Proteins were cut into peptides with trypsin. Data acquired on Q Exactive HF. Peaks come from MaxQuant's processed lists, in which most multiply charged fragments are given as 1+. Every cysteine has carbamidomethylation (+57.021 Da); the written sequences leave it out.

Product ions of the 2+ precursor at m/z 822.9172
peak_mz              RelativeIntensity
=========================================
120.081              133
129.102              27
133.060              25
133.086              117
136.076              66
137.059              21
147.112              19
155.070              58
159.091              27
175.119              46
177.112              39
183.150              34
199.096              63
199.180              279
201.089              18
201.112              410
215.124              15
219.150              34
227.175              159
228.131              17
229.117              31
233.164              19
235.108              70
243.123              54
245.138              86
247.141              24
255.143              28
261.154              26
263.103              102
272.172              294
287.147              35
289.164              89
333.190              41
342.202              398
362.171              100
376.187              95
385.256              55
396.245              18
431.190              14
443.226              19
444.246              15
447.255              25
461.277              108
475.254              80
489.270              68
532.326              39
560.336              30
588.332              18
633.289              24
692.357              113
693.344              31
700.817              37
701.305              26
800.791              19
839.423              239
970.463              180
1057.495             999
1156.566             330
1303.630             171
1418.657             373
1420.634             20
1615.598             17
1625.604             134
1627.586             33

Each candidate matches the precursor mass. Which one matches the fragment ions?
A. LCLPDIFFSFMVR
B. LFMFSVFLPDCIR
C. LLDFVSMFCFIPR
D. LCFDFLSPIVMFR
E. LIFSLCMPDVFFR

C, namely LLDFVSMFCFIPR. Match counts for b and y ions: 1 for A, 1 for B, 14 for C, 1 for D and 4 for E.

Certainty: 99%
Assignments: 120.081 -> F immonium, 175.119 -> y1, 199.180 -> a2, 227.175 -> b2, 229.117 -> internal-LD, 235.108 -> internal-DF-CO, 255.143 -> y2-NH3, 263.103 -> internal-DF, 272.172 -> y2, 342.202 -> b3, 362.171 -> internal-DFV, 376.187 -> internal-LDF, 385.256 -> y3, 461.277 -> a4, 475.254 -> internal-LDFV, 489.270 -> b4, 532.326 -> y4, 692.357 -> y5, 839.423 -> y6, 970.463 -> y7, 1057.495 -> y8, 1156.566 -> y9, 1303.630 -> y10, 1418.657 -> y11